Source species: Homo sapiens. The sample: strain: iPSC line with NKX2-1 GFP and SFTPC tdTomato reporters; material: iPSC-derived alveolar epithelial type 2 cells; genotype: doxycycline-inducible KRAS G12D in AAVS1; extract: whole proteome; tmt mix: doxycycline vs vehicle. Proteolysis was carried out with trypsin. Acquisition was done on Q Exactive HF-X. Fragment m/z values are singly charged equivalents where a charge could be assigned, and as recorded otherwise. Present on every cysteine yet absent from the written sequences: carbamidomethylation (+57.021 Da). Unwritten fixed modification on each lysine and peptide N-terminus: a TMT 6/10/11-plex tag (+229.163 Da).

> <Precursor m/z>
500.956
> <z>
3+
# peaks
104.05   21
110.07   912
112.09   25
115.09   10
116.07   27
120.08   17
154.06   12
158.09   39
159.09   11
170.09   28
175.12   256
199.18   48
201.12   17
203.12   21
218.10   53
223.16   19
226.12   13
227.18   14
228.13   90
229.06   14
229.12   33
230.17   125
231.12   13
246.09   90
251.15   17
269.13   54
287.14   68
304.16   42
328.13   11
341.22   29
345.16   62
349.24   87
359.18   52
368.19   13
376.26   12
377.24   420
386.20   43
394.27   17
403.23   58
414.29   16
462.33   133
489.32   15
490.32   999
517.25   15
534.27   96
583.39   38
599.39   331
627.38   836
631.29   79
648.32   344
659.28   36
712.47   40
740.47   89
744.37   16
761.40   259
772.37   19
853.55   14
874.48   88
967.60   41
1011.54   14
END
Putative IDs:
1. FLHLINMVER - confident, 99%
Modified residues: only the fixed ones
Theoretical neutral mass: 1499.8485 Da
Intensity explained: 95%
Cleavages seen: 9 of 9
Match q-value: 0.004
Protein: Ubiquitin carboxyl-terminal hydrolase 5 (USP5, P45974)
Organism: Homo sapiens
Observed mass: 1499.846 Da
Peptide ends: one end was not made by the enzyme
Explained peaks: 490.32 -> b2, 110.07 -> Imm-H, 627.38 -> b3, 377.24 -> b1, 648.32 -> y5, 599.39 -> a3, 761.40 -> y6, 175.12 -> y1, 462.33 -> a2, 230.17 -> intact tag, 534.27 -> y4, 228.13 -> int(IN), 246.09 -> int(NM), 740.47 -> b4, 874.48 -> y7, 349.24 -> a1, 631.29 -> y5-NH3, 287.14 -> y2-NH3, 345.16 -> int(NMV), 403.23 -> y3, 218.10 -> int(NM-CO), 359.18 -> int(INM), 199.18 -> int(LI-CO), 386.20 -> y3-NH3, 304.16 -> y2, 967.60 -> b6, 712.47 -> a4, 158.09 -> y1-NH3, 229.12 -> int(VE), 341.22 -> int(LIN), 112.09 -> Imm-R-NH3, 203.12 -> int(MV-CO), 104.05 -> Imm-M, 223.16 -> int(LH-CO), 120.08 -> Imm-F, 201.12 -> int(VE-CO), 251.15 -> int(LH), 744.37 -> y6-NH3, 517.25 -> y4-NH3, 1011.54 -> y8, 227.18 -> int(LI), 853.55 -> b5, 231.12 -> int(MV)